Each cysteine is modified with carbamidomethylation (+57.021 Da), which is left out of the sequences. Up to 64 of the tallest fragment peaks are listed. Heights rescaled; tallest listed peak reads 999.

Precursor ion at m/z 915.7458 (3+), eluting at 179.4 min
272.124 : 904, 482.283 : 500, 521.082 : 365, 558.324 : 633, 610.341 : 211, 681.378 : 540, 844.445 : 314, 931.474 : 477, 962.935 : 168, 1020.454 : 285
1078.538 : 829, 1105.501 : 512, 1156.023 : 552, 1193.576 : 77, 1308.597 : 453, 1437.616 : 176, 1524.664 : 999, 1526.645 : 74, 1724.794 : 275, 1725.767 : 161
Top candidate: GDVYTGLDAESLSEDDFSYAQGHLR
Confidence in the match: 99%
Molecular formula: C118H173N31O45
Monoisotopic mass: 2744.2202 Da
Error: -1.7 ppm
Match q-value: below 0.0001
Protein's organism: Pseudomonas putida
Precursor neutral mass: 2744.216 Da
Order not shown by the fragments: G1-V3, G6-L7, A9-E10, S11-L12, G22-R25
Explained peaks:
* 272.124 = b3
* 482.283 = y4
* 610.341 = y5
* 681.378 = y6
* 844.445 = y7
* 931.474 = y8
* 962.935 = y17^2
* 1020.454 = y18^2
* 1078.538 = y9
* 1105.501 = y20^2
* 1156.023 = y21^2
* 1193.576 = y10
* 1308.597 = b13
* 1437.616 = b14
* 1524.664 = y13
* 1724.794 = y15

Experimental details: The sample was taken from Pseudomonas putida KT2440. Sample conditions: strain: PaW85 (KT2440 isogenic); material: whole cells; genotype: rluA deletion; medium: M9 glucose + casamino acids; time: mid-log phase. Proteolytic enzyme: trypsin. Mass spectrometer used: LTQ Orbitrap XL.